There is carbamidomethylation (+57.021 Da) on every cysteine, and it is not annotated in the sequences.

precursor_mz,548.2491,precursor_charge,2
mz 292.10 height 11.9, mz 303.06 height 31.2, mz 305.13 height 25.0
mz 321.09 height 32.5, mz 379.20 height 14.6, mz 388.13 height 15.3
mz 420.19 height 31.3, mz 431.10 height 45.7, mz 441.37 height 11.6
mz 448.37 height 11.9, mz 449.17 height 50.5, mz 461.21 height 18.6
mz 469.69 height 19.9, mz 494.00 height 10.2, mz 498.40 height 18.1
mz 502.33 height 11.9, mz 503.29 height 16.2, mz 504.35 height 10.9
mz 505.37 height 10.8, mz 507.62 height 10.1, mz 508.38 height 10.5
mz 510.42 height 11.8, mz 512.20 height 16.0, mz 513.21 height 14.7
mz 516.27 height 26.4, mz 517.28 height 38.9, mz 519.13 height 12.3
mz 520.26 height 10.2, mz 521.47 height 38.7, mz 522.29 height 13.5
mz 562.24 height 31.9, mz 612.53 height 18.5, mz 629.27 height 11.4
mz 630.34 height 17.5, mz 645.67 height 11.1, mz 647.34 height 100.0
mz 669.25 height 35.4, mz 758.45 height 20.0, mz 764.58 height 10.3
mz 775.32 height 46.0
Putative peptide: (+27.99)-EYQLNDSAK
Chance of being right: 85%
Monoisotopic mass: 1094.4880 Da
Precursor mass error: -4.0 ppm
Share of listed intensity explained: 52%
Observed mass: 1094.484 Da
Residues whose order the peaks leave open: S7-K9
Peaks accounted for: 305.13 y3+ | 420.19 y4+ | 647.34 y6+ | 775.32 y7+ | 469.69 y8++ | 321.09 b2+ | 449.17 b3+ | 562.24 b4+ | 516.27 y5-H2O+ | 629.27 y6-H2O+ | 630.34 y6-NH3+ | 303.06 b2-H2O+ | 431.10 b3-H2O+

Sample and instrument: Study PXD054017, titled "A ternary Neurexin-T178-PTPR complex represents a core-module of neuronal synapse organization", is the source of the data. Species listed for the study: Mus musculus and Rattus norvegicus. Experimental condition: material: brain membrane fraction; treatment: affinity purification with anti-TAFA2; method: Orbitrap Elite, CID top10. For digestion, trypsin was used. The method of fragmentation was CID. Fragments were measured at unit resolution, so match them within 0.5 m/z.